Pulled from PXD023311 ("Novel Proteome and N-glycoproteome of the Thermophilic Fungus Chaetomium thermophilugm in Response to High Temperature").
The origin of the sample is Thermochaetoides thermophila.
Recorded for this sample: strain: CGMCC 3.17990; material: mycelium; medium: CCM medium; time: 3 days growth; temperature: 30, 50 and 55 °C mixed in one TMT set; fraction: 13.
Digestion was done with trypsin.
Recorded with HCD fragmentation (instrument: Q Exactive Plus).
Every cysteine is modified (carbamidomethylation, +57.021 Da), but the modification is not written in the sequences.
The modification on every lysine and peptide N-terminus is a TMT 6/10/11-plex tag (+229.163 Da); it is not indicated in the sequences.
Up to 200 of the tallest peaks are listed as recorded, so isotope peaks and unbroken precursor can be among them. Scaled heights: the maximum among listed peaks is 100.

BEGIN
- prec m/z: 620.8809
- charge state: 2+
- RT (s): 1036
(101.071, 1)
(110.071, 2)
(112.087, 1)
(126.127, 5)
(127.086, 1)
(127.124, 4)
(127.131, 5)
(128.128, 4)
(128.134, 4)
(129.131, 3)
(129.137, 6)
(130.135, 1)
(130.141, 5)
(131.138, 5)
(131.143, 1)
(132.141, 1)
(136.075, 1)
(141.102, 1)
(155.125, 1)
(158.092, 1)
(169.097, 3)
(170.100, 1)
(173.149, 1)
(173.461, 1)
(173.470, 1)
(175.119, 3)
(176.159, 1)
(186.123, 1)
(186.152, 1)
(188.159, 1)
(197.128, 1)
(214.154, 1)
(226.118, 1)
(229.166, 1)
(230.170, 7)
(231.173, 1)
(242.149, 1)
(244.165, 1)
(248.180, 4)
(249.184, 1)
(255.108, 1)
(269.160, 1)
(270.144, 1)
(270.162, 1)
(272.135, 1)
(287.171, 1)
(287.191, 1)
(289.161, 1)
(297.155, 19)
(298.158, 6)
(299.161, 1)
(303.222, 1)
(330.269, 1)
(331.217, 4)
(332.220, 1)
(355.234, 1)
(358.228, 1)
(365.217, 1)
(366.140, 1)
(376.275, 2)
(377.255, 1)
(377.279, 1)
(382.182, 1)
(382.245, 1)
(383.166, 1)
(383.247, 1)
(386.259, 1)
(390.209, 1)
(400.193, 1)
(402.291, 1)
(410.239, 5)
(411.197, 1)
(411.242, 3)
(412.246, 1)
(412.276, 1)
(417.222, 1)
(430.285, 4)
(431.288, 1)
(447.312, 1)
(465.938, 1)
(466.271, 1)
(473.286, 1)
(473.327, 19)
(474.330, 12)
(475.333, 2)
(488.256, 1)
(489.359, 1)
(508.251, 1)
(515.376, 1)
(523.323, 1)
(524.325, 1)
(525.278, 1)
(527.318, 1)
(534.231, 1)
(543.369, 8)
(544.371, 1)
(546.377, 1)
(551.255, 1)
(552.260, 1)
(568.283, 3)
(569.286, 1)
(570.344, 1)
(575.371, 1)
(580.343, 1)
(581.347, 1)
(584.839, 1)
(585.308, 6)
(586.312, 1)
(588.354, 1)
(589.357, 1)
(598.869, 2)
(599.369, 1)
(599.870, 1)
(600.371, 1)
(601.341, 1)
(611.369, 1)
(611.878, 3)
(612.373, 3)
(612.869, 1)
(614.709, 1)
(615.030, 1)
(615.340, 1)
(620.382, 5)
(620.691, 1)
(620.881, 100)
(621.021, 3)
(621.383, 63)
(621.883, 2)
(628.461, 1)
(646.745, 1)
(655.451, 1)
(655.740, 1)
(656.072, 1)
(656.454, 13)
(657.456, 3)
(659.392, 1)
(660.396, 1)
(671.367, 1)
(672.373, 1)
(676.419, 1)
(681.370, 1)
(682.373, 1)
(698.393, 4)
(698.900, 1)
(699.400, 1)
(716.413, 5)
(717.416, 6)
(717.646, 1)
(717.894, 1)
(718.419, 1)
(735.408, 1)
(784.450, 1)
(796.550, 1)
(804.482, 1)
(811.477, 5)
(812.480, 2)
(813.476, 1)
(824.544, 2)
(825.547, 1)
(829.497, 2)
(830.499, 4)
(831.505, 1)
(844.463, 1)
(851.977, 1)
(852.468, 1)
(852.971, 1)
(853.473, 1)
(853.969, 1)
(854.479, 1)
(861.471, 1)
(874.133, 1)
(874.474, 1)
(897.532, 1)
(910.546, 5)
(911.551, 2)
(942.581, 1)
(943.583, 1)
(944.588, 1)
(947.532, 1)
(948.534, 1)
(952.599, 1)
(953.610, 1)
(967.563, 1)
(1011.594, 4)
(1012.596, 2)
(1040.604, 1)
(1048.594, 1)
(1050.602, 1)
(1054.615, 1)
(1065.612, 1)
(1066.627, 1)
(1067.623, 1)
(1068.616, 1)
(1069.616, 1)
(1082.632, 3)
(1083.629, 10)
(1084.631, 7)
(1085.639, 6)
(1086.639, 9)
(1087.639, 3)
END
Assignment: TVLLPAQNR
ID confidence: near certain, 99%
Modified residues: only the fixed ones | Elemental formula: C52[13C]4H98N15[15N]O15 | Share of listed intensity explained: 66% | Source protein: Lon protease homolog 2, peroxisomal (CTHT_0033370, G0S5R7) | Precursor neutral mass: 1239.747 Da | Residues whose order the peaks leave open: none
Matched peaks:
101.07	imm Q
112.09	imm R-17
126.13	reporter
127.12	reporter
127.13	reporter
128.13	reporter
128.13	reporter
129.13	reporter
129.14	reporter
130.14	reporter
130.14	reporter
131.14	reporter
131.14	reporter
132.14	reporter isotope
158.09	y1-17
175.12	y1
230.17	cleaved tag
231.17	cleaved tag isotope
272.14	y2-17
289.16	y2
297.16	int(PAQ)
298.16	int(PAQ) isotope
299.16	int(PAQ) 2nd isotope
303.22	a1
331.22	b1
332.22	b1 isotope
400.19	y3-17
402.29	a2
410.24	int(LPAQ)
411.20	int(PAQN)
412.28	b2-18
417.22	y3
430.29	b2
431.29	b2 isotope
488.26	y4
515.38	a3
543.37	b3
544.37	b3 isotope
568.28	y5-17
569.29	y5-17 isotope
585.31	y5
586.31	y5 isotope
611.88	p-18^2+
612.37	p-17^2+
612.87	p-17^2+ isotope
620.88	p^2+
621.38	p^2+ isotope
621.88	p^2+ 2nd isotope
628.46	a4
656.45	b4
657.46	b4 isotope
681.37	y6-17
682.37	y6-17 isotope
698.39	y6
699.40	y6 isotope
796.55	a6
811.48	y7
812.48	y7 isotope
824.54	b6
825.55	b6 isotope
910.55	y8
911.55	y8 isotope
952.60	b7
953.61	b7 isotope